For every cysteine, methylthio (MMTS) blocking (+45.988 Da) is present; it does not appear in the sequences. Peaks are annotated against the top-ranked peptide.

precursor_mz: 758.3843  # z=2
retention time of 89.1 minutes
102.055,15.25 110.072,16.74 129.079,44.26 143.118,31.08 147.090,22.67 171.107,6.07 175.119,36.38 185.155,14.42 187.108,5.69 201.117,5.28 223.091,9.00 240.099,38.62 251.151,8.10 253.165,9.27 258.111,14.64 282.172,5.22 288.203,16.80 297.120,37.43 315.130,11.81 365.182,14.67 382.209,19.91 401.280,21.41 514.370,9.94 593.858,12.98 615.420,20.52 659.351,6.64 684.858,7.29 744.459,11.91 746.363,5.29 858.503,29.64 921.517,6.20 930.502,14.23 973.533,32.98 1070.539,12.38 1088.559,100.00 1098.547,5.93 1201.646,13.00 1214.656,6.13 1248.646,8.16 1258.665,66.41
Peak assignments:
| m/z | ion |
|---|---|
| 102.055 | a1 |
| 175.119 | y1 |
| 240.099 | b2-H2O |
| 258.111 | b2 |
| 288.203 | y2 |
| 297.120 | b3-H2O |
| 315.130 | b3 |
| 514.370 | y4 |
| 615.420 | y5 |
| 684.858 | y12-H2O^2 |
| 744.459 | y6 |
| 858.503 | y7 |
| 973.533 | y8 |
| 1070.539 | y9-H2O |
| 1088.559 | y9 |
| 1201.646 | y10 |
| 1258.665 | y11 |
What it could be:
#1 EQGIDDNETLLLR (high)
PTMs: none | Formula: C63H106N18O25 | Theoretical neutral mass: 1514.7577 Da | Precursor mass error: -2.4 ppm | Backbone bonds with an ion: 10 of 12 | From protein: Talin-1 (TLN1, P54939) | Protein positions: 182-194 | Precursor neutral mass: 1514.754 Da | Order not fixed by the main ion series: E1-Q2

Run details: The sample was obtained from Gallus gallus. Recorded for this sample: strain: specific-pathogen-free White Leghorn; material: spleen; time: 4 days post-infection. Enzymatic digestion was performed using trypsin. The spectra were recorded on Q Exactive.